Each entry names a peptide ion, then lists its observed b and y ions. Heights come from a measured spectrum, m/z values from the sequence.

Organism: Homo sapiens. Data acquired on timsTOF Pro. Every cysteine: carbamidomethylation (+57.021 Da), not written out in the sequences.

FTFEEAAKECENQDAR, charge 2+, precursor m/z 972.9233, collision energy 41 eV
m/z 1420.612 (I=284) (y12)
m/z 1291.570 (I=403) (y11)
m/z 1220.532 (I=1000) (y10)
m/z 1149.495 (I=134) (y9)
m/z 1053.489 (I=343) (b9)
m/z 1021.400 (I=299) (y8)
m/z 892.358 (I=896) (y7)
m/z 796.351 (I=911) (b7)
m/z 725.314 (I=313) (b6)
m/z 654.277 (I=657) (b5)
m/z 489.242 (I=537) (y4)

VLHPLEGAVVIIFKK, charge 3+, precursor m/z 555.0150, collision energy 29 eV
m/z 1313.819 (I=234) (y12)
m/z 1216.766 (I=148) (y11)
m/z 1103.682 (I=445) (y10)
m/z 1015.594 (I=445) (b10)
m/z 974.640 (I=195) (y9)
m/z 916.525 (I=70) (b9)
m/z 846.581 (I=78) (y7)
m/z 817.457 (I=344) (b8)
m/z 747.513 (I=516) (y6)
m/z 746.420 (I=336) (b7)
m/z 725.943 (I=391) (y13^2)
m/z 689.398 (I=203) (b6)
m/z 648.444 (I=750) (y5)
m/z 560.355 (I=250) (b5)
m/z 535.360 (I=70) (y4)
m/z 458.766 (I=562) (b9^2)
m/z 422.276 (I=156) (y3)
m/z 350.219 (I=1000) (b3)
m/z 275.208 (I=188) (y2)

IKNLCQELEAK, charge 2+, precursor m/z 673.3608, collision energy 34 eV
m/z 1232.630 (I=618) (y10)
m/z 1128.572 (I=798) (b9)
m/z 1104.535 (I=607) (y9)
m/z 990.492 (I=562) (y8)
m/z 886.445 (I=596) (b7)
m/z 877.408 (I=1000) (y7)
m/z 717.378 (I=730) (y6)
m/z 629.344 (I=112) (b5)
m/z 589.319 (I=910) (y5)
m/z 469.313 (I=843) (b4)
m/z 460.277 (I=202) (y4)
m/z 356.229 (I=955) (b3)
m/z 347.193 (I=315) (y3)

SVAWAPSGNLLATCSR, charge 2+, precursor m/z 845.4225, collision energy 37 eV
m/z 1432.700 (I=205) (y13)
m/z 1246.621 (I=222) (y12)
m/z 1175.584 (I=1000) (y11)
m/z 1167.616 (I=308) (b12)
m/z 1096.579 (I=393) (b11)
m/z 991.499 (I=513) (y9)
m/z 983.495 (I=385) (b10)
m/z 707.350 (I=470) (y6)
m/z 612.314 (I=444) (b6)
m/z 594.266 (I=590) (y5)
m/z 523.229 (I=539) (y4)
m/z 515.261 (I=479) (b5)
m/z 444.224 (I=453) (b4)
m/z 258.145 (I=359) (b3)

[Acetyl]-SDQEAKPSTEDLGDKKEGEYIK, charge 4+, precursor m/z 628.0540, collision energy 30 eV
m/z 1166.605 (I=236) (y10)
m/z 1069.037 (I=366) (y19^2)
m/z 1004.515 (I=350) (y18^2)
m/z 968.997 (I=1000) (y17^2)
m/z 904.949 (I=398) (y16^2)
m/z 856.423 (I=447) (y15^2)
m/z 762.383 (I=431) (y13^2)
m/z 738.367 (I=73) (y6)
m/z 701.310 (I=285) (b6)
m/z 697.862 (I=358) (y12^2)
m/z 640.348 (I=691) (y11^2)
m/z 609.324 (I=260) (y5)
m/z 583.806 (I=293) (y10^2)
m/z 558.246 (I=512) (b10^2)
m/z 502.178 (I=463) (b4)
m/z 497.782 (I=545) (y8^2)
m/z 423.260 (I=480) (y3)
m/z 245.077 (I=471) (b2)

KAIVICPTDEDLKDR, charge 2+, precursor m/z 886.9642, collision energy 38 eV
m/z 1598.809 (I=172) (b14)
m/z 1460.705 (I=562) (y12)
m/z 1355.688 (I=734) (b12)
m/z 1242.604 (I=1000) (b11)
m/z 1088.522 (I=938) (y9)
m/z 991.469 (I=172) (y8)
m/z 890.421 (I=656) (y7)
m/z 883.507 (I=594) (b8)
m/z 775.394 (I=141) (y6)
m/z 531.325 (I=828) (y4)
m/z 525.376 (I=734) (b5)

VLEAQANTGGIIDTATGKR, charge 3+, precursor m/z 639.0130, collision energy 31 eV
m/z 1374.734 (I=416) (y14)
m/z 1189.654 (I=469) (y12)
m/z 1054.553 (I=327) (b11)
m/z 1031.584 (I=195) (y10)
m/z 908.482 (I=354) (y18^2)
m/z 861.479 (I=487) (y8)
m/z 787.418 (I=442) (y16^2)
m/z 748.395 (I=363) (y7)
m/z 687.870 (I=664) (y14^2)
m/z 652.352 (I=504) (y13^2)
m/z 633.368 (I=80) (y6)
m/z 595.330 (I=1000) (y12^2)
m/z 532.320 (I=195) (y5)
m/z 516.296 (I=611) (y10^2)
m/z 342.202 (I=381) (b3)

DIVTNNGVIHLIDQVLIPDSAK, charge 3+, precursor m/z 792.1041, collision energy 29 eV
m/z 1631.875 (I=315) (b15)
m/z 1404.748 (I=83) (b13)
m/z 1289.721 (I=398) (b12)
m/z 1176.637 (I=287) (b11)
m/z 1085.584 (I=343) (y10)
m/z 1073.597 (I=370) (y20^2)
m/z 1063.553 (I=611) (b10)
m/z 1024.063 (I=593) (y19^2)
m/z 973.539 (I=528) (y18^2)
m/z 970.557 (I=407) (y9)
m/z 916.517 (I=546) (y17^2)
m/z 872.983 (I=472) (b16^2)
m/z 859.496 (I=611) (y16^2)
m/z 842.498 (I=185) (y8)
m/z 816.441 (I=241) (b15^2)
m/z 781.451 (I=389) (y14^2)
m/z 766.907 (I=454) (b14^2)
m/z 743.430 (I=444) (y7)
m/z 724.909 (I=389) (y13^2)
m/z 714.342 (I=324) (b7)
m/z 702.878 (I=343) (b13^2)
m/z 645.364 (I=472) (b12^2)
m/z 630.346 (I=1000) (y6)
m/z 588.822 (I=417) (b11^2)
m/z 543.295 (I=269) (y10^2)
m/z 543.277 (I=287) (b5)
m/z 517.262 (I=824) (y5)
m/z 429.234 (I=296) (b4)
m/z 421.753 (I=685) (y8^2)
m/z 420.209 (I=435) (y4)
m/z 328.187 (I=287) (b3)
m/z 229.118 (I=528) (b2)

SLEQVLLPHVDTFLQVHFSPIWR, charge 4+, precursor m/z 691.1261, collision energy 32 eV
m/z 1479.784 (I=312) (b13)
m/z 1282.705 (I=918) (y10)
m/z 1152.636 (I=803) (y19^2)
m/z 1103.102 (I=869) (y18^2)
m/z 1046.560 (I=771) (y17^2)
m/z 1041.563 (I=524) (y8)
m/z 990.018 (I=771) (y16^2)
m/z 942.494 (I=1000) (y7)
m/z 872.962 (I=853) (y14^2)
m/z 805.436 (I=180) (y6)
m/z 670.377 (I=148) (b6)
m/z 658.367 (I=328) (y5)
m/z 585.314 (I=820) (y9^2)

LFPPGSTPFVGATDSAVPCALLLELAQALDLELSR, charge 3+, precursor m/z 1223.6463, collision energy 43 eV
m/z 1644.827 (I=467) (b17)
m/z 1583.900 (I=183) (y14)
m/z 1470.816 (I=783) (y13)
m/z 1115.605 (I=866) (y10)
m/z 1044.568 (I=150) (y9)
m/z 916.510 (I=766) (y8)
m/z 732.389 (I=1000) (y6)